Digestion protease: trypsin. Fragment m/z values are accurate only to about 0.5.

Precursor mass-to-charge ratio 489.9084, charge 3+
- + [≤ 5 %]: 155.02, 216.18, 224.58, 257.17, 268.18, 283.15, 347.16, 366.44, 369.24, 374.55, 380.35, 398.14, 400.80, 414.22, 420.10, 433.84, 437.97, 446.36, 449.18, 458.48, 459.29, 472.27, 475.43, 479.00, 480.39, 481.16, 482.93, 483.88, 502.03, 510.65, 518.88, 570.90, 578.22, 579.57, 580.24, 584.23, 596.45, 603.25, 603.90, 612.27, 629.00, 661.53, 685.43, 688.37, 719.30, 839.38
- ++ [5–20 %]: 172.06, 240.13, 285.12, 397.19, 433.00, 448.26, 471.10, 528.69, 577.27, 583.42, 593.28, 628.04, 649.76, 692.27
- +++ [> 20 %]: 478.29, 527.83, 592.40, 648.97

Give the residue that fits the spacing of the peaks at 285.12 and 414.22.
Difference 129.10, in line with glutamate (E) (residue mass 129.04).

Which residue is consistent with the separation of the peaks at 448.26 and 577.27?
Subtraction gives 129.01, which matches the residue mass of glutamate (E) (129.04).

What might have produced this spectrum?
GNIESKFDEPGFK
Reliability: 99%

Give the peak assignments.
448.26: y4, 224.58: y4^2, 577.27: y5, 692.27: y6, 839.38: y7, 420.10: y7^2, 527.83: y9^2, 592.40: y10^2, 648.97: y11^2, 433.00: y11^3, 172.06: b2, 285.12: b3, 414.22: b4, 583.42: y10-18^2, 397.19: b4-17, 257.17: a3, 398.14: b4-17 iso1, 449.18: y4 iso1, 578.22: y5 iso1

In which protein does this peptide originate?
Isocitrate dehydrogenase [NAD] subunit gamma, mitochondrial (CGI_10003475, K1QMF1), residues 80 to 92 (shared; other genes: 3).

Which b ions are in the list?
b2, b3 and b4.